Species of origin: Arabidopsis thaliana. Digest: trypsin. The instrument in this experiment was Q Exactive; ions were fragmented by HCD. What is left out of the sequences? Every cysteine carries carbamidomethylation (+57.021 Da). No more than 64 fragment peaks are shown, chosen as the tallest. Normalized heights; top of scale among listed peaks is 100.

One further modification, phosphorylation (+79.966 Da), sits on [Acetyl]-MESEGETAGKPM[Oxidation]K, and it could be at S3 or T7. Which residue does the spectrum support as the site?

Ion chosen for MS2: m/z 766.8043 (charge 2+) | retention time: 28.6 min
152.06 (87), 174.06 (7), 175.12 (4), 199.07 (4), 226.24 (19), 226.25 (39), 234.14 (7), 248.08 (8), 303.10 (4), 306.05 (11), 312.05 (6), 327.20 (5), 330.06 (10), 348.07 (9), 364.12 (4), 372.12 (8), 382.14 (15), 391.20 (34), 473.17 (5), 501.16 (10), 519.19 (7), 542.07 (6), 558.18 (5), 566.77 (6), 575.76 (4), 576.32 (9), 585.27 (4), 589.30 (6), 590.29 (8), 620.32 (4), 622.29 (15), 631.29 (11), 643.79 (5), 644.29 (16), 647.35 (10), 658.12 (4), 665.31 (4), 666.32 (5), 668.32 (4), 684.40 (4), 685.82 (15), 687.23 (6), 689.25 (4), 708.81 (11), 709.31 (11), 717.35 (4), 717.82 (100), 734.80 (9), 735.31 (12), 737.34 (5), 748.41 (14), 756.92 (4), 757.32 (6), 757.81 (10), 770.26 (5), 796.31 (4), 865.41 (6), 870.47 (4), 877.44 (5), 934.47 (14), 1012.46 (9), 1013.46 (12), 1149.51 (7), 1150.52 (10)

The modification lies on S3, hence [Acetyl]-MES[Phospho]EGETAGKPM[Oxidation]K. The site that agrees with y7 at 748.41, y8 at 877.44 and y9 at 934.47 is S3 and not T7.

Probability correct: 0.99
Ions assigned:
| m/z | ion |
|---|---|
| 174.06 | b1 |
| 303.10 | b2 |
| 327.20 | y3-CH4SO |
| 372.12 | b3-H3PO4 |
| 391.20 | y3 |
| 501.16 | b4-H3PO4 |
| 558.18 | b5-H3PO4 |
| 566.77 | y11-H3PO4(2+) |
| 576.32 | y5 |
| 631.29 | y12-H3PO4(2+) |
| 647.35 | y6 |
| 684.40 | y7-CH4SO |
| 687.23 | b6-H3PO4 |
| 717.82 | precursor-H3PO4(2+) |
| 734.80 | precursor-CH4SO(2+) |
| 735.31 | precursor-CH4SO(2+) M+1 |
| 748.41 | y7 |
| 757.81 | precursor-H2O(2+) |
| 870.47 | y9-CH4SO |
| 877.44 | y8 |
| 934.47 | y9 |